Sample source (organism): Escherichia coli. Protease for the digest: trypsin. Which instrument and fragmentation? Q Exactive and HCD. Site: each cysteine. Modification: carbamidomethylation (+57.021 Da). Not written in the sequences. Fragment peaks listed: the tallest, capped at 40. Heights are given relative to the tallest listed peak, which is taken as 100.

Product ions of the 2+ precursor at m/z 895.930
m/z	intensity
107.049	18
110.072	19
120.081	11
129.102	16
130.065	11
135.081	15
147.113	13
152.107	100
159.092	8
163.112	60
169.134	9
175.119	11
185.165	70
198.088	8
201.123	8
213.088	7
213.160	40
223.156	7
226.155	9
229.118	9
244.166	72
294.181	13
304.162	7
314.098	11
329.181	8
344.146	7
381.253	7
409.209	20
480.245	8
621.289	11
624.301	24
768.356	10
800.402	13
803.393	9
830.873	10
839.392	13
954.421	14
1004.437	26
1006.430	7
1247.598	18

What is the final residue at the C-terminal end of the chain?
Lysine, i.e. K.

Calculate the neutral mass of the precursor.
With 1.00728 as the proton mass, (m/z − 1.00728) × 2 = 1789.845 Da.

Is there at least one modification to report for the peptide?
Yes. Mods: crotonylation on K7.

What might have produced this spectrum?
IVEDSPK(cr)DAFFDDPK, 0.99

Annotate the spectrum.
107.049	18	n/a
110.072	19	n/a
120.081	11	imm F
129.102	16	y(1)-H2O+
130.065	11	n/a
135.081	15	n/a
147.113	13	y(1)+
152.107	100	n/a
159.092	8	n/a
163.112	60	n/a
169.134	9	n/a
175.119	11	n/a
185.165	70	a(2)+
198.088	8	n/a
201.123	8	int(VE-CO)
213.088	7	int(DP)
213.160	40	b(2)+
223.156	7	n/a
226.155	9	y(2)-H2O+
229.118	9	int(VE)
244.166	72	y(2)+
294.181	13	int(PK(cr))
304.162	7	n/a
314.098	11	n/a
329.181	8	n/a
344.146	7	int(VED)
381.253	7	n/a
409.209	20	int(PK(cr)D)
480.245	8	int(PK(cr)DA)
621.289	11	y(5)+
624.301	24	y(10)++
768.356	10	y(6)+
800.402	13	n/a
803.393	9	n/a
830.873	10	y(14)-NH3++
839.392	13	y(7)+
954.421	14	y(8)+
1004.437	26	n/a
1006.430	7	n/a
1247.598	18	y(10)+

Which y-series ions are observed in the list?
y1, y2, y5, y6, y7, y8 and y10.

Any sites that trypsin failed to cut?
No site was missed.

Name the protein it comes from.
Glutamate/aspartate import ATP-binding protein GltL (gltL, P0AAG4), residues 214 to 228.

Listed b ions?
b2.